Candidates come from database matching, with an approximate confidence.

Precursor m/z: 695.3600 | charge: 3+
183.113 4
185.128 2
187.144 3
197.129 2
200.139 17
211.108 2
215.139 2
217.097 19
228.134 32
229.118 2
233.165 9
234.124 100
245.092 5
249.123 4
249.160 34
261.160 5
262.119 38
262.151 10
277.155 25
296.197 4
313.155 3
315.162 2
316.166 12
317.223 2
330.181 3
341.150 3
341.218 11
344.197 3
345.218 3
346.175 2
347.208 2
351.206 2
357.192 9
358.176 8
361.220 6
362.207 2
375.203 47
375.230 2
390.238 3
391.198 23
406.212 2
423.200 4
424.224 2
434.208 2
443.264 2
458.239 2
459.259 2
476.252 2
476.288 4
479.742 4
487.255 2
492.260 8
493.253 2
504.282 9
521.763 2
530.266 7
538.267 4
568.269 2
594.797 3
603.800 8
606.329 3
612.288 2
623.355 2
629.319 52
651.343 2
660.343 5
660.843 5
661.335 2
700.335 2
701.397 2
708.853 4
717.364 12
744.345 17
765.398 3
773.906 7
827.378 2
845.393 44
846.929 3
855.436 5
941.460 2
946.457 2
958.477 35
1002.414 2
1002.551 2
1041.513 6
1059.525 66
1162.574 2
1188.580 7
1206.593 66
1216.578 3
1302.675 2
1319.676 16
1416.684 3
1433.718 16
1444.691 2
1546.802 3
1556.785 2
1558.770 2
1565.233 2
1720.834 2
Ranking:
- NFLYLNLFTLTDHMVSR, 99%
Mods: none; Molecular formula: C96H146N24O26S; Monoisotopic mass: 2083.0561 Da; Precursor error: +1.0 ppm; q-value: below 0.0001; Source protein: Oxidoreductase, short-chain dehydrogenase/reductase family (CT1774, Q8KBL2); Position in protein: 109-125; Taxon: Chlorobaculum tepidum; Neutral mass: 2083.058 Da
Annotation:
ion	m/z
int(TL-CO)	187.144
int(TL-H2O)	197.129
int(LN-CO)	200.139
int(TL)	215.139
int(LN)	228.134
int(FL-CO)	233.165
a2	234.124
b2-NH3	245.092
int(FT)	249.123
int(LY-CO)	249.160
int(FL)	261.160
b2	262.119
y2	262.151
int(LY)	277.155
y5^2	315.162
int(LNL)	341.218
y3-NH3	344.197
a3	347.208
b3-H2O	357.192
b3-NH3	358.176
y3	361.220
int(LFT)	362.207
b3	375.203
int(LYL)	390.238
int(YLN)	391.198
y7^2	423.200
int(FLY)	424.224
int(NLFT)	476.252
y8^2	479.742
y4	492.260
int(LYLN)	504.282
y9^2	530.266
b4	538.267
y10-H2O^2	594.797
y10^2	603.800
y5-NH3	612.288
y5	629.319
y11^2	660.343
y11^2 13C	660.843
y12-NH3^2	708.853
y12^2	717.364
y6	744.345
b6	765.398
y13^2	773.906
y7-H2O	827.378
y7	845.393
y14-NH3^2	846.929
y14^2	855.436
y8	958.477
y9-H2O	1041.513
y9	1059.525
y10-H2O	1188.580
y10	1206.593
y11	1319.676
y12-NH3	1416.684
y12	1433.718
y13	1546.802

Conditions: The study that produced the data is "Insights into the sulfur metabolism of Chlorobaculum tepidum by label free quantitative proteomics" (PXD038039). The sample was prepared from Chlorobaculum tepidum TLS. Sample details: material: whole cell lysate; time: 20 hours post incubation. Peptides were generated by digestion with trypsin. Fragmentation by HCD.